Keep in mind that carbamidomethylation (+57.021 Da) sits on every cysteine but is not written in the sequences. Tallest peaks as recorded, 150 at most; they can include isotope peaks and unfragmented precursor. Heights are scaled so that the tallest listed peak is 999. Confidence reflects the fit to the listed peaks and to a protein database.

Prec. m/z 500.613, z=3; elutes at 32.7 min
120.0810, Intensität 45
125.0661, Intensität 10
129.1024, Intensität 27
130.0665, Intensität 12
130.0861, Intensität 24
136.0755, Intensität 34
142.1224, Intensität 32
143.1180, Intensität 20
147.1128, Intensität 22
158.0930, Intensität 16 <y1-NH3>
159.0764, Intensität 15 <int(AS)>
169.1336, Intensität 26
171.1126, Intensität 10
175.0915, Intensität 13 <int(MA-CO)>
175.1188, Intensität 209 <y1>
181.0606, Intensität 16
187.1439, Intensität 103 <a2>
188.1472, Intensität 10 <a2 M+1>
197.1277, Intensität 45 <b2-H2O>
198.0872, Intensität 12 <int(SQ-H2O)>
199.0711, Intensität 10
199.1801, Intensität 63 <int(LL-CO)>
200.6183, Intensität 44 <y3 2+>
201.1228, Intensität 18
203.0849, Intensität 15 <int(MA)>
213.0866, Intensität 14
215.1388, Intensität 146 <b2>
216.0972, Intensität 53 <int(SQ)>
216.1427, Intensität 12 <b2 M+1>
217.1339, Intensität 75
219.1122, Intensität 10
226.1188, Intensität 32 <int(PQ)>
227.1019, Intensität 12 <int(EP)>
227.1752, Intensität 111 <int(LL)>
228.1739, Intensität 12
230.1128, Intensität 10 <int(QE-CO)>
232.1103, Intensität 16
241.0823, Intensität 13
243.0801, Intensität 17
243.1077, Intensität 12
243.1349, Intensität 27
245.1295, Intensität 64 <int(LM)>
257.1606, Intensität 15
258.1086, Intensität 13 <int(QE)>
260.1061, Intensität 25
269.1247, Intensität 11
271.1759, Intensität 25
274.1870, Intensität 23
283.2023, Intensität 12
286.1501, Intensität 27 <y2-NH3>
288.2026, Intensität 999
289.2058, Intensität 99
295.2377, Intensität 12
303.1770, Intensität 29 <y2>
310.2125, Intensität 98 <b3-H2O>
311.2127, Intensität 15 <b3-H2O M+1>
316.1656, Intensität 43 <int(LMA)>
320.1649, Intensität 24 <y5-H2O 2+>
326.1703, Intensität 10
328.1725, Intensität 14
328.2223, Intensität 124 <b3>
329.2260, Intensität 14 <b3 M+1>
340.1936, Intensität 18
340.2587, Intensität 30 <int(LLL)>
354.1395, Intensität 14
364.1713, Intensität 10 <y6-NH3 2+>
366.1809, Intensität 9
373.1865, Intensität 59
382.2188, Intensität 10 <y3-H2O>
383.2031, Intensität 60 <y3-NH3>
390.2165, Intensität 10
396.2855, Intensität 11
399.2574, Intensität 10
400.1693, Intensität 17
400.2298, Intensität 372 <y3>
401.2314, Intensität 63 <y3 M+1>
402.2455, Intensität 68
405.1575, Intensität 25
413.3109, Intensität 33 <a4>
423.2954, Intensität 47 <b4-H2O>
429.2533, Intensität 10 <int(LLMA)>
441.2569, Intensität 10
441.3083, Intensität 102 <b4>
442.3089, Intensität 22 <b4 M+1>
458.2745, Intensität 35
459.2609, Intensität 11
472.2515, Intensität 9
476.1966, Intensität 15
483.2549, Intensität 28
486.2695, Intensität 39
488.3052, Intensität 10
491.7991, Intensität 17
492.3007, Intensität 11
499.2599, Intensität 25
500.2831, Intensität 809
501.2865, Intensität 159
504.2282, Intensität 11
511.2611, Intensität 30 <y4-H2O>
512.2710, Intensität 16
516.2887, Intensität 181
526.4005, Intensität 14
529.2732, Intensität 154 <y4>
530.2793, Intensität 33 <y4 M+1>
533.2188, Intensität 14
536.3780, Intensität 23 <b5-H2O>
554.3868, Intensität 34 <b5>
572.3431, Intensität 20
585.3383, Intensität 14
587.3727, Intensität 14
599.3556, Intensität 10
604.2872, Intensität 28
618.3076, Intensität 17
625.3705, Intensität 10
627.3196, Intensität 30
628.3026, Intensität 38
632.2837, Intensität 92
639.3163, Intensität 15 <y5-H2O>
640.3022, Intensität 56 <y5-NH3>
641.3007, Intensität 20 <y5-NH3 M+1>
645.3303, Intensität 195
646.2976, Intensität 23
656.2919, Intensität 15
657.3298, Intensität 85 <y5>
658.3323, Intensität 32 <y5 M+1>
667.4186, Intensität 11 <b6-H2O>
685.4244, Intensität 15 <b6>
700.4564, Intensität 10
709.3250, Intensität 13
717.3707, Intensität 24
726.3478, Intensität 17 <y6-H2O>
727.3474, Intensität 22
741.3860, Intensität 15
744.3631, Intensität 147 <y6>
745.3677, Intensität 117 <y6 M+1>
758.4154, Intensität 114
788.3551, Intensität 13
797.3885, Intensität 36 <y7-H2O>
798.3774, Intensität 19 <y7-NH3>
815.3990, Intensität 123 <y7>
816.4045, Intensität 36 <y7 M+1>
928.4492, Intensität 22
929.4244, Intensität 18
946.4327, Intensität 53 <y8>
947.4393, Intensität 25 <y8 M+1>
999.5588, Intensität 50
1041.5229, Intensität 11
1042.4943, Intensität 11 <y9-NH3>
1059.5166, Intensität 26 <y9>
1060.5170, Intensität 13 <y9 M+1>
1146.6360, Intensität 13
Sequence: ITLLLMASQEPQR, 99%
Elemental formula: C65H114N18O20S | Calculated monoisotopic mass: 1498.8177 Da | Bonds covered: 11 of 12 | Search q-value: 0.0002 | Protein match: von Willebrand factor (VWF, P04275) | Protein positions: 1380-1392 | Taxon: Homo sapiens | Residues whose order the peaks leave open: I1-T2

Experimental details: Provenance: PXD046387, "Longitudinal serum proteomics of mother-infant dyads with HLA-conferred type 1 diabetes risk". Taxon: Homo sapiens. Experimental condition: material: serum; clinical group: HLA-conferred type 1 diabetes risk; time: time of delivery. Digest: trypsin. Peptides were fragmented with HCD and the spectra were recorded on Q Exactive HF.